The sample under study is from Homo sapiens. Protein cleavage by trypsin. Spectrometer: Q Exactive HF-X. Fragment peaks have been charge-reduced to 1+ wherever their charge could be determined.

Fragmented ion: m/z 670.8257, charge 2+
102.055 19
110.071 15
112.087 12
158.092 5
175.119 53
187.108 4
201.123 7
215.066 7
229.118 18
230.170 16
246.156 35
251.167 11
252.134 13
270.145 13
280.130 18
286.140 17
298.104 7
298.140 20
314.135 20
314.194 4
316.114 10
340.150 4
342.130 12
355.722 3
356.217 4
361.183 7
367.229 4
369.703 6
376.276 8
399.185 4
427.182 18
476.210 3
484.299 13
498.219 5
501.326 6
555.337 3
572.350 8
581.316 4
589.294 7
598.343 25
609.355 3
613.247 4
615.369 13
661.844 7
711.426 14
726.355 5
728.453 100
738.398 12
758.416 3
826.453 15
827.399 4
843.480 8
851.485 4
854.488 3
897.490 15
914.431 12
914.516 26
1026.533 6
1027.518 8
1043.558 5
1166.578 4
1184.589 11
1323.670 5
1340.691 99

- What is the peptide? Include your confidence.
  1. (+42.01)-GDVLSTHLDDAR - 99%

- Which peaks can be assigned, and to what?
  y1 at 175.119, y2 at 246.156, y3 at 361.183, y4 at 476.210, y5 at 589.294, y6 at 726.355, y7 at 827.399, y8 at 914.431, y9 at 1027.518, b2 at 215.066, b3 at 314.135, y1-NH3 at 158.092, a3 at 286.140, immonium H at 110.071, immonium R-NH3 at 112.087

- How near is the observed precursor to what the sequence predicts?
  m/z calculated: 670.8257. Resulting error: 0.0 ppm.

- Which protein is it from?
  Protein Niban 2 (NIBAN2, Q96TA1), residues 2 to 13.

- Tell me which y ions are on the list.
  y1, y2, y3, y4, y5, y6, y7, y8 and y9.

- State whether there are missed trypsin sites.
  None were missed.